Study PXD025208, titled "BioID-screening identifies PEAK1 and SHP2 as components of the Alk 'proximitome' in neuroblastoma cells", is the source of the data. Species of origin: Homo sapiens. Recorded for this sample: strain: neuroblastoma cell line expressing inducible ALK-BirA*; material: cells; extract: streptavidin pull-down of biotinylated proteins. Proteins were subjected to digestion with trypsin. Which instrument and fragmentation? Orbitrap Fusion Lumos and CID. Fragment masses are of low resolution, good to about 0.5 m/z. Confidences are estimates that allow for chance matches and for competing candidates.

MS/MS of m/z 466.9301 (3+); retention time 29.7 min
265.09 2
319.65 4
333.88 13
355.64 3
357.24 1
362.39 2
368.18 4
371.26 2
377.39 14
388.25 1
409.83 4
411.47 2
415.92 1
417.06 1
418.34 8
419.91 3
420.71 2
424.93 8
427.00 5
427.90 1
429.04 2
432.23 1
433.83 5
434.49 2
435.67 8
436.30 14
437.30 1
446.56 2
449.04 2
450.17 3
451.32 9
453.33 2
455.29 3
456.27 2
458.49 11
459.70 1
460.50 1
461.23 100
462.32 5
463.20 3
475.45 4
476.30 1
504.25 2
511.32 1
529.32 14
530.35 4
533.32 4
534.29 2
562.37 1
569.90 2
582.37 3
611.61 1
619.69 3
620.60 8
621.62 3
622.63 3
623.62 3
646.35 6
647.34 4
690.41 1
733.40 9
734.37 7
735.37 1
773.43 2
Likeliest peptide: [+304.2071]-SHHSLASSLR
Match confidence: 0.95
Formula: C53[13C]7H100N18[15N]2O18 | Precursor error: -1.1 ppm | Backbone bonds with an ion: 4 of 9 | Taxon: Homo sapiens | Observed mass: 1397.768 Da | Order not shown by the fragments: S1-H2, A6-R10
Peak identities: 333.88 [b(3)++], 377.39 [b(4)++], 424.93 [b(5)-H2O++], 433.83 [b(5)++], 461.23 [precursor-H2O+++], 529.32 [b(2)+], 530.35 [b(2)+ isotope], 533.32 [y(5)+], 646.35 [y(6)+], 733.40 [y(7)+]